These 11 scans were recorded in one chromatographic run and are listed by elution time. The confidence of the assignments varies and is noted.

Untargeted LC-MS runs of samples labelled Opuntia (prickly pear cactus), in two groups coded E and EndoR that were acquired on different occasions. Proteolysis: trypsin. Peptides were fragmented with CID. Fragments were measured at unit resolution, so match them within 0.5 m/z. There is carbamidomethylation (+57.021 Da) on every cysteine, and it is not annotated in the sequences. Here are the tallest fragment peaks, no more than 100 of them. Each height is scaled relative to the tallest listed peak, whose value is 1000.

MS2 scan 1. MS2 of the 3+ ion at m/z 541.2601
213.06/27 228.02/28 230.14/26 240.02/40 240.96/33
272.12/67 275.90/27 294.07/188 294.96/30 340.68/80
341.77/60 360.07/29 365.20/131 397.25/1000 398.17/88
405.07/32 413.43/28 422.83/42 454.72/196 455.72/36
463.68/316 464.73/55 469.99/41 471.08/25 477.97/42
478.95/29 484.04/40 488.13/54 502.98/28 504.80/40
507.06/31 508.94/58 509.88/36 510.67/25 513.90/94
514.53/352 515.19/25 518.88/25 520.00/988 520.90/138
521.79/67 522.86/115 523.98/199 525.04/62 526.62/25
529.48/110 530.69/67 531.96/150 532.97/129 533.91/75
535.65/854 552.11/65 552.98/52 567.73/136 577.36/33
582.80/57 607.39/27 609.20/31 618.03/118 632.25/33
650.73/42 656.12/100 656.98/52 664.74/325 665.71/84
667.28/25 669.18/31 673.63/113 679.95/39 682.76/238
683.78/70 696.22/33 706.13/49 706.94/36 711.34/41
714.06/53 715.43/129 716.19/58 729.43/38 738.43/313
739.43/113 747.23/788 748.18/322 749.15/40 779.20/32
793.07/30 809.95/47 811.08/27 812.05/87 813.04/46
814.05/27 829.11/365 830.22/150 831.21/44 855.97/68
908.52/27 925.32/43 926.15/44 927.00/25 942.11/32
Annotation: 294.07 = y2, 397.25 = y6(2+), 908.52 = y7, 454.72 = y7(2+), 567.73 = y9(2+), 682.76 = y11(2+), 747.23 = y12(2+), 829.11 = b7, 664.74 = b11(2+), 738.43 = b12(2+), 340.68 = y5(2+) or y8-H2O(3+), 830.22 = b7 isotope
Candidate peptides:
* KEETPEDLKEEM(+15.99)K | 0.99

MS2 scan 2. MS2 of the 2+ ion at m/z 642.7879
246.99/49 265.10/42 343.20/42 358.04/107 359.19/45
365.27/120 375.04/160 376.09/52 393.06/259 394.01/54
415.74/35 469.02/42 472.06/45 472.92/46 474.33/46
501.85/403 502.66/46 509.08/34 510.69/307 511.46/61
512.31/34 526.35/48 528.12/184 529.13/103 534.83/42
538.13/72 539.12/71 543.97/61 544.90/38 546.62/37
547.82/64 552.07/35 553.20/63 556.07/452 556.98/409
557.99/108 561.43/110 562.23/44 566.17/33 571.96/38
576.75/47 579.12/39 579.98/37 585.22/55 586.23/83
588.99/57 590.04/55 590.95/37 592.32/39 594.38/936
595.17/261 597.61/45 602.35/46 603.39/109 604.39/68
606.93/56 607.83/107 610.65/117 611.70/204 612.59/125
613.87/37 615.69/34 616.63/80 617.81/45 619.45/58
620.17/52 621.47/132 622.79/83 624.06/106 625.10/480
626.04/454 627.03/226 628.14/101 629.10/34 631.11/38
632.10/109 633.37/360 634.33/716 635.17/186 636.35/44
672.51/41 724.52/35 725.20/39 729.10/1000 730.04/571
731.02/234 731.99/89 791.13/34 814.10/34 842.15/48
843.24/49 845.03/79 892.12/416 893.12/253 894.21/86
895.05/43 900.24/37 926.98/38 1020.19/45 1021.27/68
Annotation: 358.04 = y3, 472.06 = y4, 632.10 = y5, 729.10 = y6, 892.12 = y7, 510.69 = y8(2+), 561.43 = y9(2+), 265.10 = b2, 393.06 = b3, 556.07 = b4, 246.99 = b2-H2O, 375.04 = b3-H2O, 538.13 = b4-H2O, 528.12 = a4, 365.27 = y6(2+) or a3, 633.37 = precursor-H2O(2+), 394.01 = b3 isotope, 730.04 = y6 isotope, 893.12 = y7 isotope
Candidate peptides:
* YTQYPCNPNK | 0.99

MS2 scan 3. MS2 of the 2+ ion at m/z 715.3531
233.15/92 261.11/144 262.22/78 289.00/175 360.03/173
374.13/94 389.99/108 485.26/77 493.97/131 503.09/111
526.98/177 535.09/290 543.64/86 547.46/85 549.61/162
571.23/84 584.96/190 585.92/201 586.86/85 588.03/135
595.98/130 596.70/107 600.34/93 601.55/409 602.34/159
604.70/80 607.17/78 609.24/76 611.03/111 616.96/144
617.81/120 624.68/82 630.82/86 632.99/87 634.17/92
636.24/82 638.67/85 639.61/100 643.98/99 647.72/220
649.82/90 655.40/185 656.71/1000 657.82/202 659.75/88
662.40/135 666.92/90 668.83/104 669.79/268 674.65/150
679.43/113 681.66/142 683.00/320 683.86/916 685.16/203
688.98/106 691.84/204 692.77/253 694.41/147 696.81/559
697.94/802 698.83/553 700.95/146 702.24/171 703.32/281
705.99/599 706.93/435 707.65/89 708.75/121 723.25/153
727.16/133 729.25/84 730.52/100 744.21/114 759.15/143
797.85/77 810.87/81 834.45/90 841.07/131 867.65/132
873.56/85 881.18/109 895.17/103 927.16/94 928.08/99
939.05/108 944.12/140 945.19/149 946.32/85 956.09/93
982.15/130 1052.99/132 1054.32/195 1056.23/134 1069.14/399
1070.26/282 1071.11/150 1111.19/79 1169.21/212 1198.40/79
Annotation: 535.09 = y6, 703.32 = y8, 927.16 = y10, 1056.23 = y11, 261.11 = b2, 374.13 = b3, 503.09 = b4, 727.16 = b6, 656.71 = b13(2+), 485.26 = b4-H2O, 233.15 = y2 or a2, 705.99 = precursor-H2O(2+)
Candidate peptides:
* LFLESHPASAGSDV | 0.99

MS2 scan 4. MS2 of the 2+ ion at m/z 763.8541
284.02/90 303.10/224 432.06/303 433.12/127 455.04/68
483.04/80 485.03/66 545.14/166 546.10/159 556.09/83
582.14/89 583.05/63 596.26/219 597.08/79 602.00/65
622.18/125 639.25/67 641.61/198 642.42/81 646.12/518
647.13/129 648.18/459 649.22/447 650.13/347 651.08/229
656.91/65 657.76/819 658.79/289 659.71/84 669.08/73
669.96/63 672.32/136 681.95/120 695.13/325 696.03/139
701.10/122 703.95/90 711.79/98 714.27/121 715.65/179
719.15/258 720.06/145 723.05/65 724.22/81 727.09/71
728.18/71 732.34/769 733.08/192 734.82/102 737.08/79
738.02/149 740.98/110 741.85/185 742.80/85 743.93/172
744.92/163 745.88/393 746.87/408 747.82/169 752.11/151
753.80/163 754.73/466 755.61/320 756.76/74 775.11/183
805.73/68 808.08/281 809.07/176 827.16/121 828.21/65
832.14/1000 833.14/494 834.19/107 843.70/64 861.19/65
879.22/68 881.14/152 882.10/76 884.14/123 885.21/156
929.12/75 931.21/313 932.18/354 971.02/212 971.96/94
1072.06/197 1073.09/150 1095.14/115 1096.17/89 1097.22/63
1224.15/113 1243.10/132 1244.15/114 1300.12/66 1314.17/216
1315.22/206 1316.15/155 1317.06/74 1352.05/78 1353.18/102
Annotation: 648.18 = y5, 808.08 = y6, 971.02 = y7, 1072.06 = y8, 455.04 = b4, 556.09 = b5, 719.15 = b6, 879.22 = b7, 701.10 = b6-H2O, 861.19 = b7-H2O, 754.73 = precursor-H2O(2+), 720.06 = b6 isotope, 809.07 = y6 isotope, 971.96 = y7 isotope, 1073.09 = y8 isotope
Candidate peptides:
* ILEVTYCPDCTR | 0.45
* LLEVTYCPDCTR | 0.45
These differ only by I and L, which have the same mass.

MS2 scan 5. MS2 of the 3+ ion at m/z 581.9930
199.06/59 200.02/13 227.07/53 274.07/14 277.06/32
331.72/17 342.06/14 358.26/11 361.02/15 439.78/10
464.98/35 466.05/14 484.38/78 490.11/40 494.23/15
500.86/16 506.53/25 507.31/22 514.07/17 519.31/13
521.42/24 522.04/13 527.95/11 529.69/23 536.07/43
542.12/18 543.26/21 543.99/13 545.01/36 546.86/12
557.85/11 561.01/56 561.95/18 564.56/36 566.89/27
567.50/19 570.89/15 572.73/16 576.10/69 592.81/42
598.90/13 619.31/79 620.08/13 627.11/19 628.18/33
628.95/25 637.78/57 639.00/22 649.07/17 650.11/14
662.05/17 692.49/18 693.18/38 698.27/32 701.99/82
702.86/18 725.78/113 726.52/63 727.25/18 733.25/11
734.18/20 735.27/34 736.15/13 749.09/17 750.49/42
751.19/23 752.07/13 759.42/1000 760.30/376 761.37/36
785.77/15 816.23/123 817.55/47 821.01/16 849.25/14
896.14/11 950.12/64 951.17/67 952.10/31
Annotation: 637.78 = y11(2+), 701.99 = y12(2+), 759.42 = y13(2+), 816.23 = y14(2+), 227.07 = b2
Candidate peptides:
* LLDQTSVTHLFQITK | 0.99

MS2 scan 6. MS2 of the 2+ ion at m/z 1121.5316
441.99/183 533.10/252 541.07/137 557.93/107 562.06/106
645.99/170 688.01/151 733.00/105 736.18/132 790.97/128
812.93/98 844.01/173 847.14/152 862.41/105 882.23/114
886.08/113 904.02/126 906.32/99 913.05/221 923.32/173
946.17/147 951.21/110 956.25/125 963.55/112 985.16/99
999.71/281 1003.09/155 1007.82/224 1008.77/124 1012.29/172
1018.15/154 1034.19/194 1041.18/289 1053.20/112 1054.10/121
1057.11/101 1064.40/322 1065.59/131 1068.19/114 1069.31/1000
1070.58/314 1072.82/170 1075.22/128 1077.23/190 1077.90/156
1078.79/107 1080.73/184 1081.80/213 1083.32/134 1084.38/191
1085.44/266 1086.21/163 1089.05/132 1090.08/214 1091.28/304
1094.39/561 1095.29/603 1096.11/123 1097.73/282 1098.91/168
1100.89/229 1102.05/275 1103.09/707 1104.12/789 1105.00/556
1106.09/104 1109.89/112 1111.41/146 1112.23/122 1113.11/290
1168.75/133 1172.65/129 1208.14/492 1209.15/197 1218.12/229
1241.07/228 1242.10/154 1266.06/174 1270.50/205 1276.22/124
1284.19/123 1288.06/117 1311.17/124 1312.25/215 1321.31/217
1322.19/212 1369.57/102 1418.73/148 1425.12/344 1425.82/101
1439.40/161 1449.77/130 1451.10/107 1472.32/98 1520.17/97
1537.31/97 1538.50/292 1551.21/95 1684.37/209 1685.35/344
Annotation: 533.10 = y5, 847.14 = y9, 1094.39 = y11, 1208.14 = y12, 963.55 = y19(2+), 557.93 = b6, 1034.19 = b10, 441.99 = b5-NH3, 541.07 = b6-NH3, 1209.15 = y12 isotope
Candidate peptides:
* QGMAAVFSEINSCGGSLTSGLR | 0.99

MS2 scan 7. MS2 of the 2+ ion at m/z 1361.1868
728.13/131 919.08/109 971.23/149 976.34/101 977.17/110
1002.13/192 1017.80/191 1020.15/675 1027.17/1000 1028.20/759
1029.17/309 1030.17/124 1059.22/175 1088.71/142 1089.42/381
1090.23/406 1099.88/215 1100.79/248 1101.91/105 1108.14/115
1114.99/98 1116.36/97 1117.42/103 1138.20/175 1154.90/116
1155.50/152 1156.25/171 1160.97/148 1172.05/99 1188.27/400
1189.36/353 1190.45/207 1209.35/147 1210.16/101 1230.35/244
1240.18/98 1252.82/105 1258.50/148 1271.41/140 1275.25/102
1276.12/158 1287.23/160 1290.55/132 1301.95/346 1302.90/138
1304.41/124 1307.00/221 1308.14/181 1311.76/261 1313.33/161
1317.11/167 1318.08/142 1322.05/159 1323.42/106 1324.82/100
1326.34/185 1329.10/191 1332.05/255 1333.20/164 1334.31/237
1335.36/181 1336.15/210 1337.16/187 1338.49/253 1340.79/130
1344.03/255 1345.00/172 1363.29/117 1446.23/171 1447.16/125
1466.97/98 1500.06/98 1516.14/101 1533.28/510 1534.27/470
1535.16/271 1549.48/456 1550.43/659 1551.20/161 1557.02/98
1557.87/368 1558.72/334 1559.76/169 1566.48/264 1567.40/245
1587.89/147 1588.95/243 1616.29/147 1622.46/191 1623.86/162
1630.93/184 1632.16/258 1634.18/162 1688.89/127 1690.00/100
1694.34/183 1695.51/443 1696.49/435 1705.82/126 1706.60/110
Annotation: 728.13 = y7, 1027.17 = y10, 1446.23 = y14, 1533.28 = y15, 976.34 = b9, 1089.42 = b10, 1188.27 = b11, 1275.25 = b12, 1566.48 = b15, 1028.20 = y10 isotope, 1189.36 = b11 isotope, 1447.16 = y14 isotope, 1534.27 = y15 isotope, 1567.40 = b15 isotope
Candidate peptides:
* AVDLLYETALVSSGFQPDSPAELGNK | 0.90

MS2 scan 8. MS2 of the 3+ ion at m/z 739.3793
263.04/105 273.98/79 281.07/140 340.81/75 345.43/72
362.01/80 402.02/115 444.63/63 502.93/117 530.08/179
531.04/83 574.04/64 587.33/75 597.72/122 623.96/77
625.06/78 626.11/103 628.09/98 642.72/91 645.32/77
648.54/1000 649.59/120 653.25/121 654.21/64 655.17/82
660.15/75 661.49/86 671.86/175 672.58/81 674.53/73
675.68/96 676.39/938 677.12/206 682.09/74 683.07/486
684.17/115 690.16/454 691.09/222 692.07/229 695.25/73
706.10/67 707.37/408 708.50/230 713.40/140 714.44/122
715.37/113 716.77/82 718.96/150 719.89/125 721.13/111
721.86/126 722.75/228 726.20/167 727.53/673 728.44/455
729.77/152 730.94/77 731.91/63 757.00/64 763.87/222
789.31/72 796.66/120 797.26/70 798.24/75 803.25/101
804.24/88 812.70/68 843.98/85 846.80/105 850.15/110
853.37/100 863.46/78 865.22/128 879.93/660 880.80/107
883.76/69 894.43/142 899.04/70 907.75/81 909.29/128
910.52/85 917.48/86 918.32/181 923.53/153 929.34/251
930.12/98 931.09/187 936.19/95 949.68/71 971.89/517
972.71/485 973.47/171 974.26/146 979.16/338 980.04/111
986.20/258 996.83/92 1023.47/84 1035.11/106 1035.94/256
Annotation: 402.02 = y4, 530.08 = y6, 690.16 = y7, 803.25 = y8, 796.66 = y15(2+), 853.37 = y16(2+), 623.96 = b5, 671.86 = b11(2+), 707.37 = b12(2+), 763.87 = b13(2+), 843.98 = b14(2+), 907.75 = b16(2+), 936.19 = b17(2+), 531.04 = y6 isotope, 691.09 = y7 isotope
Candidate peptides:
* ALYYIIM(+15.99)QCLGAICGAGVVK | 0.90

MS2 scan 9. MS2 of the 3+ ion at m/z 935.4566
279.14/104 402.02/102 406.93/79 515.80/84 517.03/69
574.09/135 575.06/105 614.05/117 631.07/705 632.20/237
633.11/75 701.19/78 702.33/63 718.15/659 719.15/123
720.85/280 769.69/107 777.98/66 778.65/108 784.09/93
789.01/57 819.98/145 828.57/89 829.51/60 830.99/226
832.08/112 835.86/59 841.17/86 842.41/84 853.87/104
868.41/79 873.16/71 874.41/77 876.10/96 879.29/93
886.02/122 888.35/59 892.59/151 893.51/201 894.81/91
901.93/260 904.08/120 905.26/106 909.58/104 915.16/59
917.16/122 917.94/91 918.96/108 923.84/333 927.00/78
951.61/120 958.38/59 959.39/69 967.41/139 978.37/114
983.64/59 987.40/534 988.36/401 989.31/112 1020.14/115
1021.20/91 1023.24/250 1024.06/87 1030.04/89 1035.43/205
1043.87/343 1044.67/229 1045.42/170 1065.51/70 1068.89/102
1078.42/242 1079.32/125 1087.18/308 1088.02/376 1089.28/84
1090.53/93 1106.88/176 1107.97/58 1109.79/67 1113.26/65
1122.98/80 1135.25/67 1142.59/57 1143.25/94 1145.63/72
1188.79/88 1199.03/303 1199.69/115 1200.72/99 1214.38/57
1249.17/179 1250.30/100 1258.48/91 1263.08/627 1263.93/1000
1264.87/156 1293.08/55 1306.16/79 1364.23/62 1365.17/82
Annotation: 402.02 = y3, 574.09 = y5, 631.07 = y6, 718.15 = y7, 515.80 = y10(2+), 1214.38 = y12, 720.85 = y14(2+), 778.65 = y15(2+), 828.57 = y16(2+), 1023.24 = y19(2+), 873.16 = b8, 1020.14 = b9, 1364.23 = b12, 951.61 = b17(2+), 987.40 = b18(2+), 1043.87 = b19(2+), 1088.02 = b20(2+), 1258.48 = b24(2+), 701.19 = y7-NH3, 978.37 = b18-H2O(2+), 1106.88 = b21-H2O(2+), 614.05 = b6-H2O or y6-NH3, 719.15 = y7 isotope, 1021.20 = b9 isotope
Candidate peptides:
* DSNLMAQLFQTDPELAQAISGGDLNR | 0.99

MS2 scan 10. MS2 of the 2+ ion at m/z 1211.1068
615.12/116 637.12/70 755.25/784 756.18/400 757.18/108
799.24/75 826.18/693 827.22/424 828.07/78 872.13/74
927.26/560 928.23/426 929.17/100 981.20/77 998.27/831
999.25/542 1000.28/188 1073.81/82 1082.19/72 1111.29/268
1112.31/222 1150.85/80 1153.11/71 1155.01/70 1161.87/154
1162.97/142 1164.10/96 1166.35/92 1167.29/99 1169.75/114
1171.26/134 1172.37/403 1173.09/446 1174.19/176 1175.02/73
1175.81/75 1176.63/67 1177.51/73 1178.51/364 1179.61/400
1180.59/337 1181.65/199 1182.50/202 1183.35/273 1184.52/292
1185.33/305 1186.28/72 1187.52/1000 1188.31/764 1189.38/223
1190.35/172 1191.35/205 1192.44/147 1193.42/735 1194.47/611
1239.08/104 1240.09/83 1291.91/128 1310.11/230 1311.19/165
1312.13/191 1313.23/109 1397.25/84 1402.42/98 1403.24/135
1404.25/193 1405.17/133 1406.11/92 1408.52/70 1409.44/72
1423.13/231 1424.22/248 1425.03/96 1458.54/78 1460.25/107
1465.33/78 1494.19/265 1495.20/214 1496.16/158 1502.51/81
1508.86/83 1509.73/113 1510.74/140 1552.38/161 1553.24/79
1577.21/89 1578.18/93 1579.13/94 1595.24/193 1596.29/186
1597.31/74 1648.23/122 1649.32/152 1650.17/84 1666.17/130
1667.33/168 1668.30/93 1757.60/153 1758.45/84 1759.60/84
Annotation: 755.25 = y7, 826.18 = y8, 927.26 = y9, 998.27 = y10, 1111.29 = y11, 1182.50 = y12, 1458.54 = y14, 1239.08 = b10, 1310.11 = b11, 1423.13 = b12, 1494.19 = b13, 1595.24 = b14, 981.20 = y10-NH3, 1082.19 = a9, 756.18 = y7 isotope, 827.22 = y8 isotope, 928.23 = y9 isotope, 999.25 = y10 isotope, 1112.31 = y11 isotope, 1240.09 = b10 isotope, 1311.19 = b11 isotope, 1424.22 = b12 isotope, 1495.20 = b13 isotope, 1596.29 = b14 isotope
Candidate peptides:
* ELVDDDEFFEALATAPVEAVIK | 0.90

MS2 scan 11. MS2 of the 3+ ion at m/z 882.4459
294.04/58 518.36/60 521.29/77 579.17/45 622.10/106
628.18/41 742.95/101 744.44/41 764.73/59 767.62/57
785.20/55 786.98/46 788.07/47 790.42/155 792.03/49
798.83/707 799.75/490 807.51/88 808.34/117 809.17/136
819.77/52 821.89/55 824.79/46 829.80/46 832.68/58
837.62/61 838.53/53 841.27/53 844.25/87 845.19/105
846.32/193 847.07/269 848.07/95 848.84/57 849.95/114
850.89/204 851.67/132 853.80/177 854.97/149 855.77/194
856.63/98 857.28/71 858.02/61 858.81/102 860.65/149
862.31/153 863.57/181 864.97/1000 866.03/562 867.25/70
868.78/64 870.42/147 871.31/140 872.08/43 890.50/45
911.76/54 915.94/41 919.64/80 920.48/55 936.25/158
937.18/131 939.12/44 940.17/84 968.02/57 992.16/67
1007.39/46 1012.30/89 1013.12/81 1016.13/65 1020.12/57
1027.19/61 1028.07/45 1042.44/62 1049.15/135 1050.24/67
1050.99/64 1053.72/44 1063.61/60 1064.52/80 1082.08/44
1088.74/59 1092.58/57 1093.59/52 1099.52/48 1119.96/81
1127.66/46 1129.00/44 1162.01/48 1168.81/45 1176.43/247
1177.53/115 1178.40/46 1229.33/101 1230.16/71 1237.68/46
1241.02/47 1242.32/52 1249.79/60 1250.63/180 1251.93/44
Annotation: 294.04 = y2, 622.10 = y5, 808.34 = y6, 864.97 = y7, 936.25 = y8, 1049.15 = y9, 809.17 = y14(2+), 845.19 = y15(2+), 786.98 = b9, 798.83 = b17(2+), 1012.30 = b21(2+), 1176.43 = b24(2+), 939.12 = b11-H2O, 940.17 = b11-NH3, 846.32 = b18-H2O(2+), 866.03 = y7 isotope, 1050.24 = y9 isotope
Candidate peptides:
* NSGMADGGPVAANINNLLAGWTQVFK | 0.99